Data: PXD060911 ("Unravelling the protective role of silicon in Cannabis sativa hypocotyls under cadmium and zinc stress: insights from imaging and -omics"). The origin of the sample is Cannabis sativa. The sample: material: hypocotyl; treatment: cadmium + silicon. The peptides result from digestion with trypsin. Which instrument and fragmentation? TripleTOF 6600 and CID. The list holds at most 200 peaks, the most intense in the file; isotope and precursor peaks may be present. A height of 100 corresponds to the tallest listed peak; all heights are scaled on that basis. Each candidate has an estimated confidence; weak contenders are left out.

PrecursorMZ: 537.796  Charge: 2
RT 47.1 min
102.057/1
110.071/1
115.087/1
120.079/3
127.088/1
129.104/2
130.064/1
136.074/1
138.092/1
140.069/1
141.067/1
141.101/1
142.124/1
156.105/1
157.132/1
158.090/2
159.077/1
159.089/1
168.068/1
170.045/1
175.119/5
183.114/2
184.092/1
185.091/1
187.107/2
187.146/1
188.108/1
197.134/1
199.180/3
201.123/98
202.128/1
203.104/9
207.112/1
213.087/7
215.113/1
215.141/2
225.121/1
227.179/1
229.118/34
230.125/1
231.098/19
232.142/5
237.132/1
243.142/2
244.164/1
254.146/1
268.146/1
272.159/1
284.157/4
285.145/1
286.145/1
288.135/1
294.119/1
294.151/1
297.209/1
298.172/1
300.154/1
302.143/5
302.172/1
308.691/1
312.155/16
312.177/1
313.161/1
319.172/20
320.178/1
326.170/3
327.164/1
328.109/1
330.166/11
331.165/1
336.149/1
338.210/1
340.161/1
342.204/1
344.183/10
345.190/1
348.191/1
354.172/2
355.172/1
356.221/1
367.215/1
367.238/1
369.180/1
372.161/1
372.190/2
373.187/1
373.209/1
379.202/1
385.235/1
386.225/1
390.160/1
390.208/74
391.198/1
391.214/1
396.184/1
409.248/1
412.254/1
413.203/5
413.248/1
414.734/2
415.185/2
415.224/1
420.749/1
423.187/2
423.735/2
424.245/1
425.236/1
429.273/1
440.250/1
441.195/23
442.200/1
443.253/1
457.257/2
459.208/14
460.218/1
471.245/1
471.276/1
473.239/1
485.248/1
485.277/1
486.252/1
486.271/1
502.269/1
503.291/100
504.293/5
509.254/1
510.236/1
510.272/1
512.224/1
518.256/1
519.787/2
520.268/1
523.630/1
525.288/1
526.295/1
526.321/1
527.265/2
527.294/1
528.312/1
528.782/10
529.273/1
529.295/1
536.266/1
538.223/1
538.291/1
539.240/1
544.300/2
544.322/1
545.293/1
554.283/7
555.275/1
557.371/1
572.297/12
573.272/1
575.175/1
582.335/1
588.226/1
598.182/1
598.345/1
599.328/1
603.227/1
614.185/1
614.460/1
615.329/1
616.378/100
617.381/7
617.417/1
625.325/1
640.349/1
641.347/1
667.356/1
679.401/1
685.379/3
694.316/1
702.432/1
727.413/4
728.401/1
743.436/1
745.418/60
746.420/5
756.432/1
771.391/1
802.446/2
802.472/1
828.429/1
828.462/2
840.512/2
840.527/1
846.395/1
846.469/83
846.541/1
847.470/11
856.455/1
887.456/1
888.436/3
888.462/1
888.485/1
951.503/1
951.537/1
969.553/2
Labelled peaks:
175.119 → y1
232.142 → y2
319.172 → y3
390.208 → y4
503.291 → y5
616.378 → y6
308.691 → y6²⁺
745.418 → y7
373.209 → y7²⁺
846.469 → y8
423.735 → y8²⁺
229.118 → b2
330.166 → b3
459.208 → b4
572.297 → b5
685.379 → b6
158.090 → y1-NH3
215.113 → y2-NH3
302.143 → y3-NH3
373.187 → y4-NH3
485.277 → y5-H2O
486.271 → y5-NH3
243.142 → y5-H2O²⁺
727.413 → y7-H2O
728.401 → y7-NH3
828.462 → y8-H2O
414.734 → y8-H2O²⁺
415.224 → y8-NH3²⁺
471.276 → y9-H2O²⁺
312.155 → b3-H2O
441.195 → b4-H2O
554.283 → b5-H2O
667.356 → b6-H2O
201.123 → a2
302.172 → a3
544.300 → a5
528.782 → prec-H2O²⁺
529.273 → prec-NH3²⁺
141.067 → int(AS-H2O)
159.077 → int(AS)
187.146 → int(LT-CO)
203.104 → int(TE-CO)
213.087 → int(TE-H2O)
215.141 → int(LT)
231.098 → int(TE)
272.159 → int(IAS)
326.170 → int(LTE-H2O)
344.183 → int(LTE)
202.128 → a2+i
313.161 → b3-H2O+i
320.178 → y3+i
345.190 → int(LTE)+i
391.214 → y4+i
442.200 → b4-H2O+i
504.293 → y5+i
617.381 → y6+i
746.420 → y7+i
847.470 → y8+i
Match: DLTELIASGR
Confidence: confident
Alternatives: none found
Elemental formula: C45H79N13O17
Matched intensity: 85%
Bond coverage: 8 of 9
Neutral mass: 1073.577 Da
Residues whose order the peaks leave open: D1-L2